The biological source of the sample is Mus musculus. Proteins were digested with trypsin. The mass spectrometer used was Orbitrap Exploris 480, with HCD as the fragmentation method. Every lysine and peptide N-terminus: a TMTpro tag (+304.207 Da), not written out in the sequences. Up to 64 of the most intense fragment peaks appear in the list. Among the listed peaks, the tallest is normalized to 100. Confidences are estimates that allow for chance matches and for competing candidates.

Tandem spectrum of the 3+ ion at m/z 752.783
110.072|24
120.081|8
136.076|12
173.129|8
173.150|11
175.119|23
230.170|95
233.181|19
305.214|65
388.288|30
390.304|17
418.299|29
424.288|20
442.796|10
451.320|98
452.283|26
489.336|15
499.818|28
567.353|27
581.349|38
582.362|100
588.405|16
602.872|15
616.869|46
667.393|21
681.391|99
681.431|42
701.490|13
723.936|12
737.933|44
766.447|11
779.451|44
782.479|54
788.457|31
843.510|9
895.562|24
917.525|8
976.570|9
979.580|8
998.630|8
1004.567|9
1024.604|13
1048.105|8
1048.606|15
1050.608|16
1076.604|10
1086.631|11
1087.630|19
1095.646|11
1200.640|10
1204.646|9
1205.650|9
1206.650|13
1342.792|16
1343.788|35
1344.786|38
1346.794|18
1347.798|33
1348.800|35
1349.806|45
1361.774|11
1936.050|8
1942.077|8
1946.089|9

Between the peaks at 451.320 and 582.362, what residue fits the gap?
Delta = 131.042; match: methionine (M) (residue mass 131.040).

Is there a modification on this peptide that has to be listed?
The answer is no.

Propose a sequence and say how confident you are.
1) FKNYAELTVMK	99%

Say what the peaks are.
120.081	immonium F
136.076	immonium Y
305.214	intact tag
424.288	a1
442.796	b2^2
451.320	y1
452.283	b1
499.818	b3^2
581.349	b4^2
582.362	y2
616.869	b5^2
681.391	b6^2
681.431	y3
737.933	b7^2
779.451	b8-H2O^2
782.479	y4
788.457	b8^2
895.562	y5
998.630	b3
1024.604	y6
1095.646	y7
1361.774	b6

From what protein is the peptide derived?
CLIP-associating protein 2 (Clasp2, Q8BRT1), residues 1129 to 1139.

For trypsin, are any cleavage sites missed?
1, on the C-terminal side of K2.

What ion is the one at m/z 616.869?
m/z 616.869 = b5^2; the first 5 residues (FKNYA), charge 2+.